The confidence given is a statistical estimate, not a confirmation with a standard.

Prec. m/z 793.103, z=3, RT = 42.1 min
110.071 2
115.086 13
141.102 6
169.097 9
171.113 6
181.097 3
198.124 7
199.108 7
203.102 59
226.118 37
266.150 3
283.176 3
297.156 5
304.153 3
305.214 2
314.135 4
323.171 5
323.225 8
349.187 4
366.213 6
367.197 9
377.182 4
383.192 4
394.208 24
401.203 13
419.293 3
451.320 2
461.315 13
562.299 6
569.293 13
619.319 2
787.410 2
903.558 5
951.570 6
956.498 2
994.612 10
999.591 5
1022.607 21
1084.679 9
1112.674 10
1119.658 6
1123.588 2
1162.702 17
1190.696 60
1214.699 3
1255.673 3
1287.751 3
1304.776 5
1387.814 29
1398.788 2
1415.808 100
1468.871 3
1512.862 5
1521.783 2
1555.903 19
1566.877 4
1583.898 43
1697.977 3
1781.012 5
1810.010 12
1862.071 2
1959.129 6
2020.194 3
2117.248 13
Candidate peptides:
  (tmtpro)-RPPPAQAPAPQPAPQPAPTPS - confident
Intensity explained: 79% | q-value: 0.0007 | Organism: Rattus norvegicus | Measured neutral mass: 2376.287 Da | Specificity: one end was not made by the enzyme
Assignments: [(1415.808, "b11"), (1190.696, "b9"), (203.102, "y2"), (1583.898, "b13"), (226.118, "internal PQ"), (1387.814, "a11"), (394.208, "internal PPAQ"), (1022.607, "b7"), (1555.903, "a13"), (1162.702, "a9"), (461.315, "b1"), (401.203, "y4"), (569.293, "y6"), (994.612, "a7"), (169.097, "internal PA"), (367.197, "internal PAPT"), (199.108, "internal PT"), (198.124, "internal PQ-CO"), (951.570, "b6"), (141.102, "internal PA-CO"), (562.299, "internal PPPAQA"), (1119.658, "b8"), (171.113, "internal PT-CO"), (297.156, "internal PAQ"), (1512.862, "b12"), (323.171, "internal PQP"), (1566.877, "b13-NH3"), (383.192, "y4-H2O"), (304.153, "y3"), (181.097, "internal PT-H2O"), (1287.751, "b10"), (266.150, "internal PPA"), (305.214, "tag ion"), (1398.788, "b11-NH3"), (619.319, "internal PQPAPQ")]

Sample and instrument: Species of origin: Rattus norvegicus. Conditions of this sample: material: hippocampus; time: aged (70 weeks old at start); tmt mix: ethanol gavage and water gavage rats; fraction: 19. The peptides result from digestion with trypsin. The mass spectrometer used for acquisition was Q Exactive HF.